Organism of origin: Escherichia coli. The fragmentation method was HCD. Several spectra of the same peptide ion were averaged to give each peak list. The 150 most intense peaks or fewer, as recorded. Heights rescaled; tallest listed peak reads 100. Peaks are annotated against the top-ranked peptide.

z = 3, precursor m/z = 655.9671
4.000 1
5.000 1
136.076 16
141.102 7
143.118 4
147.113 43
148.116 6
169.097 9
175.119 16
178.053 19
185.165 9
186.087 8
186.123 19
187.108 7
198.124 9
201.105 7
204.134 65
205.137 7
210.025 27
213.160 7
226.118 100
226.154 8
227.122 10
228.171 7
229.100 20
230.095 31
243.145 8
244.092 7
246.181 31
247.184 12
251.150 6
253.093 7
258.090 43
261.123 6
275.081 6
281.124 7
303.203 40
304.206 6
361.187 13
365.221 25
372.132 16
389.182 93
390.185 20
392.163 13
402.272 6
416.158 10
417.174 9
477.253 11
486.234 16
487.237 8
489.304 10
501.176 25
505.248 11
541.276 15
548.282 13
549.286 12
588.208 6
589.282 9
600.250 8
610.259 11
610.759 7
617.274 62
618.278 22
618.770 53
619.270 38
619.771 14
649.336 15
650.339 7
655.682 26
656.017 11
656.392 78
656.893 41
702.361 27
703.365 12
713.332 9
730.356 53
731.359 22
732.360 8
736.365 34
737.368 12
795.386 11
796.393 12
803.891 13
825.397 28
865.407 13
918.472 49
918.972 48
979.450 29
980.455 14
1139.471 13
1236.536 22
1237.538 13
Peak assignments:
147.11  y1
204.13  y2
303.20  y3
402.27  y4
489.30  y5
649.34  y6
736.37  y7
865.41  y8
979.45  y9
1139.47  y10
1236.54  y11
618.77  y11²⁺
226.12  b2
389.18  b3
486.23  b4
617.27  b5
730.36  b6
186.12  y2-H2O
187.11  y2-NH3
610.26  y11-NH3²⁺
600.25  b5-NH3
713.33  b6-NH3
198.12  a2
361.19  a3
589.28  a5
702.36  a6
201.11  int. PM-CO
229.10  int. PM
230.10  int. PC(cam)-CO
244.09  int. NE
258.09  int. PC(cam)
261.12  int. YP
275.08  int. C(cam)N
372.13  int. PC(cam)N
392.16  int. YPM
501.18  int. PC(cam)NE
505.25  int. YPMI
588.21  int. PC(cam)NES
136.08  Imm-Y
148.12  y1 iso1
205.14  y2 iso1
227.12  b2 iso1
304.21  y3 iso1
390.19  b3 iso1
487.24  b4 iso1
610.76  y11-NH3²⁺ iso1
618.28  b5 iso1
619.27  y11²⁺ iso1
619.77  y11²⁺ iso2
650.34  y6 iso1
703.37  a6 iso1
731.36  b6 iso1
732.36  b6 iso2
737.37  y7 iso1
980.46  y9 iso1
1237.54  y11 iso1
Possible identities:
1. PQYPMIPC(cam)NESC(cam)SVVGK (99%)
PTMs: carbamidomethylation on C8 and carbamidomethylation on C12
Intensity explained: 67%
Cleavages seen: 15 of 16
Order not fixed by the main ion series: P1-Q2